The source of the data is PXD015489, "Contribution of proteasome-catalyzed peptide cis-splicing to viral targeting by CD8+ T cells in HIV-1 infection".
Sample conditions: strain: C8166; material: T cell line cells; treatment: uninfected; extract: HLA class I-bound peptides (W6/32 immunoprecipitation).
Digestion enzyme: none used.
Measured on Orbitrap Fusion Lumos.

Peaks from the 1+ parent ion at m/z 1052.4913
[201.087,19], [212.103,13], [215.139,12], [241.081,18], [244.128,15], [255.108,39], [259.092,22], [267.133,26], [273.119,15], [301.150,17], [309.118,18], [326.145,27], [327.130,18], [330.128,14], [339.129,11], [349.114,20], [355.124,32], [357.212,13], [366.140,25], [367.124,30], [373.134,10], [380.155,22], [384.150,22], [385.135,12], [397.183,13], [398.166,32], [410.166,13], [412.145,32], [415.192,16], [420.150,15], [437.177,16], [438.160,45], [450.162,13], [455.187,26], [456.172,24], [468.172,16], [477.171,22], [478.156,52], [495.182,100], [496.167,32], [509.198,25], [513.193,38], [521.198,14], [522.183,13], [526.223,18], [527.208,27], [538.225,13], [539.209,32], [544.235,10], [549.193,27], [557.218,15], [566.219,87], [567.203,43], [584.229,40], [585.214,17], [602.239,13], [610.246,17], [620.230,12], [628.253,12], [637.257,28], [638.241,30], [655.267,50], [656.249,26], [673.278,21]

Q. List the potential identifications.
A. EENGTAAITF
Assignment confidence: 99%

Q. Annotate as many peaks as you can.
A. 259.092 (b2), 267.133 (y2), 373.134 (b3), 513.193 (b5-H2O), 584.229 (b6-H2O), 585.214 (b6-NH3), 602.239 (b6), 655.267 (b7-H2O), 656.249 (b7-NH3), 673.278 (b7)